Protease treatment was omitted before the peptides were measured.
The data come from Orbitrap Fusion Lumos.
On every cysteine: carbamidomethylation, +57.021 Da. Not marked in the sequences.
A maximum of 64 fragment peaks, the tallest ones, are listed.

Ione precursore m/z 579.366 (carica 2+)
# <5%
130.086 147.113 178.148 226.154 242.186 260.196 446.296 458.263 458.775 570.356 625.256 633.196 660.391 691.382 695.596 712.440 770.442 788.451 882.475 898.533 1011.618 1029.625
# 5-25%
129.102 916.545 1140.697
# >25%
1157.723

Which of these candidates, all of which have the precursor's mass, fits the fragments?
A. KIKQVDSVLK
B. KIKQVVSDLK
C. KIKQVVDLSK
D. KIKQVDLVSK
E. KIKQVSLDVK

Option: A; peptide: KIKQVDSVLK. Matched fragment ions of the b and y series: 12 for A, 10 for B, 8 for C, 10 for D and 8 for E.

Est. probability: 99%
Fragment ions: y1 (147.113); y2 (260.196); y4 (446.296); y6 (660.391); y7 (788.451); y8 (916.545); y8(2+) (458.775); y9 (1029.625); b2 (242.186); b6 (712.440); b8 (898.533); b9 (1011.618); y1-H2O (129.102); y1-NH3 (130.086); y7-H2O (770.442); p-H2O(2+) (570.356); p (1157.723)